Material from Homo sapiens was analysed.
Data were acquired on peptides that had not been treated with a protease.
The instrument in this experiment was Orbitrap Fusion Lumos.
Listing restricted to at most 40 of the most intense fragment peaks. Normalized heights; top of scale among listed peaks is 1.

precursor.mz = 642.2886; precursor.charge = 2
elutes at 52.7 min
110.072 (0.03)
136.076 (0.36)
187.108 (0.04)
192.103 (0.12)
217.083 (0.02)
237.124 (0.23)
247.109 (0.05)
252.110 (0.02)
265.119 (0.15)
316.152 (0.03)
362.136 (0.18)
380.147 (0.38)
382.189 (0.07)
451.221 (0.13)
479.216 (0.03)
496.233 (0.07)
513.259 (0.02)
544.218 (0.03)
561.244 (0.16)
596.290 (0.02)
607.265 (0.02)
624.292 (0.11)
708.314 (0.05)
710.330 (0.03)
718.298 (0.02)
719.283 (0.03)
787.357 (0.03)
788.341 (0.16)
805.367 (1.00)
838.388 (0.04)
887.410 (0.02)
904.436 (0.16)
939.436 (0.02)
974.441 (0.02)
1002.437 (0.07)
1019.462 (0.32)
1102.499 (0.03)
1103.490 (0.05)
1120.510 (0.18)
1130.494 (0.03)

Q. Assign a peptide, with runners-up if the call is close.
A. YTDVPFHNQY
Posterior probability: 0.99

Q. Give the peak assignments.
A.
m/z 110.072: imm(H)
m/z 136.076: imm(Y)
m/z 217.083: int(TD)
m/z 237.124: a2
m/z 247.109: b2-H2O
m/z 252.110: int(HN)
m/z 265.119: b2
m/z 316.152: int(TDV)
m/z 362.136: b3-H2O
m/z 380.147: b3
m/z 382.189: int(PFH)
m/z 451.221: a4
m/z 479.216: b4
m/z 496.233: int(PFHN)
m/z 544.218: y4-NH3
m/z 561.244: y4
m/z 624.292: int(PFHNQ)
m/z 708.314: y5
m/z 788.341: y6-NH3
m/z 805.367: y6
m/z 887.410: y7-NH3
m/z 904.436: y7
m/z 974.441: b8
m/z 1002.437: y8-NH3
m/z 1019.462: y8
m/z 1102.499: b9
m/z 1103.490: y9-NH3
m/z 1120.510: y9